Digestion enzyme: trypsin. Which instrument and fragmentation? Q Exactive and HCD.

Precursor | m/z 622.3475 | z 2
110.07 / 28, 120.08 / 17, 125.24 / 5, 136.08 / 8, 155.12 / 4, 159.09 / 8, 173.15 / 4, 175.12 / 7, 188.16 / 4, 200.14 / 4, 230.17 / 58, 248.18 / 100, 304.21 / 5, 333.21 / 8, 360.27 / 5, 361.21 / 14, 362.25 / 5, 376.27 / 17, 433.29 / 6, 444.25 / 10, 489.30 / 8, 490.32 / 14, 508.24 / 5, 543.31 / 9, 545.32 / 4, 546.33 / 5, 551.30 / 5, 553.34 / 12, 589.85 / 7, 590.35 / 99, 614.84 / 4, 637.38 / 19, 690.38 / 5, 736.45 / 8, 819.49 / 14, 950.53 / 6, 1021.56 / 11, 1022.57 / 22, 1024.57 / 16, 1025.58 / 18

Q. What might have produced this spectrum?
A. [TMT6plex]-MM[Oxidation]VFGGK[TMT6plex]
Assignment confidence: fairly confident

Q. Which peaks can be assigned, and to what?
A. [(590.35, "parent-64^2"), (230.17, "tag ion"), (637.38, "y4"), (376.27, "y1"), (120.08, "imm. F"), (490.32, "y3"), (819.49, "y6-64"), (361.21, "b1"), (444.25, "b2-64"), (543.31, "b3-64"), (333.21, "a1"), (736.45, "y5"), (433.29, "y2"), (690.38, "b4-64"), (508.24, "b2")]